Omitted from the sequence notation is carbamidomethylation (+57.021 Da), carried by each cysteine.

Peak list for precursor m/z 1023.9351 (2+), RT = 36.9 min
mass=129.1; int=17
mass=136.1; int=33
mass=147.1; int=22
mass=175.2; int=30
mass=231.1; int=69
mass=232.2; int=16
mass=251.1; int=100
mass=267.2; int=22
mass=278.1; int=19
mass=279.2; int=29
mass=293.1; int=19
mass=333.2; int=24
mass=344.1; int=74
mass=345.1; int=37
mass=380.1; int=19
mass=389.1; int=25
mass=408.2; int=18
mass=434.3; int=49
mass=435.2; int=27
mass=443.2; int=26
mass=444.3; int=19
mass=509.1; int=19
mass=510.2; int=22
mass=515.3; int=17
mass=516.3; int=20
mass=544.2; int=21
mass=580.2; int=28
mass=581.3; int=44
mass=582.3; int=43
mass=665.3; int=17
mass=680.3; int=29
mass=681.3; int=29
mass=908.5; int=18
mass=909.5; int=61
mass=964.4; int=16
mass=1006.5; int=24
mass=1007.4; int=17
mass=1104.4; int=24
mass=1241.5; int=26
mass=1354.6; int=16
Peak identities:
  147.1 y1 +K
  278.1 y2 +M
  544.2 y4 +HE
  1104.4 y9
  1241.5 y10 +H
  1354.6 y11 +L
  279.2 b2 +DY
  408.2 b3 +E
  580.2 b5 +DG
  129.1 y1-18
  389.1 y3-18
  251.1 a2
  380.1 a3
  665.3 a6
  136.1 immonium Y
First choice: DYEDGILHENETSHEMK, probability 99%
Theoretical neutral mass: 2045.8636 Da
Error: -3.9 ppm
Share of listed intensity explained: 35%
Protein: Protein mono-ADP-ribosyltransferase PARP4 (PARP4, Q9UKK3)
Observed mass: 2045.856 Da
Stretches of unproven order: D1-Y2, D4-G5, E9-S13, H14-E15

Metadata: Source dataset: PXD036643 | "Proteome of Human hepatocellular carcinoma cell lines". Biological source: Homo sapiens. Recorded for this sample: run type: fraction series; strain: HCCLM3; material: cultured cells; health: hepatocellular carcinoma; medium: DMEM with 10% fetal bovine serum; extract: whole-cell lysate tryptic peptides, high-pH reversed-phase fractionated; fraction: 1. enzyme=trypsin. Run on Q Exactive HF, fragmented with HCD. MS2 resolution: low (0.5 m/z tolerance).